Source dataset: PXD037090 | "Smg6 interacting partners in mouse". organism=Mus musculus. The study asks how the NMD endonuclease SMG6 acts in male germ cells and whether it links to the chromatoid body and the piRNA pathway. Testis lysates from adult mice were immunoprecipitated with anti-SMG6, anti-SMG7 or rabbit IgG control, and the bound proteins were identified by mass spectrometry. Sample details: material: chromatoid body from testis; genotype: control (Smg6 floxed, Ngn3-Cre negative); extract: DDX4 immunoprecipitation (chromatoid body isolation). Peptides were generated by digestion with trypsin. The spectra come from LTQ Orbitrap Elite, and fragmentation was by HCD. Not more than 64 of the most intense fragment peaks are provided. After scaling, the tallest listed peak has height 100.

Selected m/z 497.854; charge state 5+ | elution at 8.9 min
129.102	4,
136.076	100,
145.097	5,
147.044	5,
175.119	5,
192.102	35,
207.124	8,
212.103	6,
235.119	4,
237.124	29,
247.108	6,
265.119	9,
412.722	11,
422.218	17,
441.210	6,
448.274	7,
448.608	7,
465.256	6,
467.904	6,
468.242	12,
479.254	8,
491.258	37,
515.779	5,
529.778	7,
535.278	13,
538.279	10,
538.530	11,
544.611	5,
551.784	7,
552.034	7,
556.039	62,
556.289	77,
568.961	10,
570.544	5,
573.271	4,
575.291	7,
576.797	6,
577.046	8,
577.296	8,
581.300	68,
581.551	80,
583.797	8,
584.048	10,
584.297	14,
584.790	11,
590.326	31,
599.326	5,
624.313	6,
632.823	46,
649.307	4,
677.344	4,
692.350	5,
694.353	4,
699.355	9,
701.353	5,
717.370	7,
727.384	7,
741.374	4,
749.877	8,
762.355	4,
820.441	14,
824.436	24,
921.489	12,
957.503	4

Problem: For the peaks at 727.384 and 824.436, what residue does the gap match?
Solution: Delta = 97.052; match: proline (P) (residue mass 97.053).

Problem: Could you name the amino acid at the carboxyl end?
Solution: That is arginine (R).

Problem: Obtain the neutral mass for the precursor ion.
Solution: 2484.234 Da. Working: subtract the proton mass 1.00728 from the m/z, then multiply by 5.

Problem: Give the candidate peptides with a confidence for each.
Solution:
1. YTAGVRNPPQHPNTQPHVSTQR, high

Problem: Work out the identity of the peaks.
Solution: 136.08 Y immonium, 175.12 y1, 237.12 a2, 247.11 b2-H2O, 265.12 b2, 412.72 y7++, 422.22 y11+++, 441.21 int(PNTQ), 465.26 int(RNPP), 467.90 y12+++, 468.24 y8-NH3++, 491.26 y4, 575.29 y15+++, 584.30 y10++, 590.33 y5, 624.31 y11-NH3++, 632.82 y11++, 692.35 y12-H2O++, 701.35 y12++, 717.37 y19+++, 727.38 y6, 824.44 y7

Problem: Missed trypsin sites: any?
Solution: Cleavage did not occur after R6; the total is 1.